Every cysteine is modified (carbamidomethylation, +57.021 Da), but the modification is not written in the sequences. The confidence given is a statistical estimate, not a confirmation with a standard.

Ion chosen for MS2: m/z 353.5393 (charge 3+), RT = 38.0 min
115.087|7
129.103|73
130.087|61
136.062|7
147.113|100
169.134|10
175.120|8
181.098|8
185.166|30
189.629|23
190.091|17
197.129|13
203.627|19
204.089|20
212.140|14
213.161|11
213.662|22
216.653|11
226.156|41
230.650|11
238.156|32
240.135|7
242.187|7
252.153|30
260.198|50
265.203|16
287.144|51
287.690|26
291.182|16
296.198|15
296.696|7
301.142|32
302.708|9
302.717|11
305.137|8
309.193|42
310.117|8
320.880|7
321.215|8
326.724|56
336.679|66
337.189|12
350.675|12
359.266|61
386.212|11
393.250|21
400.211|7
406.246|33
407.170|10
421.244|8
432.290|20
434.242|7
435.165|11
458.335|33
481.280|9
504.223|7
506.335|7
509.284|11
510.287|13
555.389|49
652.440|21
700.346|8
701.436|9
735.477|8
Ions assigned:
- 147.113: y1 +K
- 260.198: y2 +I
- 359.266: y3 +V
- 458.335: y4 +V
- 555.389: y5 +P
- 652.440: y6 +P
- 326.724: y6++
- 481.280: y8++ +KT(+79.97)
- 226.156: b2 +PK
- 407.170: b3 +T(+79.97)
- 204.089: b3++
- 504.223: b4 +P
- 301.142: b5++ +P
- 700.346: b6 +V
- 350.675: b6++
- 400.211: b7++ +V
- 129.103: y1-H2O
- 130.087: y1-NH3
- 242.187: y2-H2O
- 735.477: y7-H3PO4
- 432.290: y8-H3PO4++
- 309.193: b3-H3PO4
- 406.246: b4-H3PO4
- 203.627: b4-H3PO4++
- 252.153: b5-H3PO4++
- 701.436: b7-H3PO4
- 320.880: prec-H3PO4+++
- 169.134: internal PV-CO
- 185.166: internal VI-CO
- 197.129: internal PV
- 213.161: internal VI
- 296.198: internal PVV
- 310.117: internal KT(+79.97)
- 393.250: internal PPVV
- 506.335: internal PPVVI
Leading candidate: PKT(+79.97)PPVVIK
ID confidence: 99%
Molecular formula: C47H84N11O14P; Error: +2.3 ppm; Intensity explained: 67%; Cleavages seen: 8 of 8; Protein: Synapse-associated protein 1 (SYAP1, Q96A49); Protein positions: 246-254; Species: Homo sapiens; Measured neutral mass: 1057.596 Da; Order taken from the database: none

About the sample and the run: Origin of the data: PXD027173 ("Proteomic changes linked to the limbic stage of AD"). The sample originates from Homo sapiens. Protease: trypsin. These are HCD spectra acquired on Q Exactive HF.